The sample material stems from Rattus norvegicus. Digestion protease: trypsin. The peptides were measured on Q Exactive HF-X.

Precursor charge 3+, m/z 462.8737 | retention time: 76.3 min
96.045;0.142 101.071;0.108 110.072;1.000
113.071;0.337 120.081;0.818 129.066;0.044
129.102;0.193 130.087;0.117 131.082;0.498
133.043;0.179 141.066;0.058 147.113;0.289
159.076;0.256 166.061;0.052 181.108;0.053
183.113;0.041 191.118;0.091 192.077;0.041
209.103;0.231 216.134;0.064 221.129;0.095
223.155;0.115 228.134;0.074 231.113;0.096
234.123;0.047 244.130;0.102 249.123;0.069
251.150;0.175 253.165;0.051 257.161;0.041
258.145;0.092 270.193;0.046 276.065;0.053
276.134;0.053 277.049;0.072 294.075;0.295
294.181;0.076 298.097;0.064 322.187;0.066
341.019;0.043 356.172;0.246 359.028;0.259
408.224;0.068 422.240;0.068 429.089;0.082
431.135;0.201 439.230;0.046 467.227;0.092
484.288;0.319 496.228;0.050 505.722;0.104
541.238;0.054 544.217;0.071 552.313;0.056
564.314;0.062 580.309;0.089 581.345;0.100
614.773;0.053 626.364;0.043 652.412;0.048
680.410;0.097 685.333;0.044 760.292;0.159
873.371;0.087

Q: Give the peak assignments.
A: imm H 110.072, imm F 120.081, a2 131.082, imm C(cam) 133.043, b2-18 141.066, b2 159.076, int AH-28 181.108, int AH 209.103, int TF-28 221.129, int HL-28 223.155, int TF-18 231.113, int TF 249.123, int HL 251.150, y2-18 276.065, y2 294.075, int HC[Carbamidomethyl] 298.097, int AHL 322.187, int FAH 356.172, y3 431.135, int HLSE 467.227, b5-18 496.228, y8(2+) 505.722, y9(2+) 541.238, y4 544.217, y10(2+) 614.773, y6 760.292, y7 873.371

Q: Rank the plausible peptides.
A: GTFAHLSELHC[Carbamidomethyl]D 99%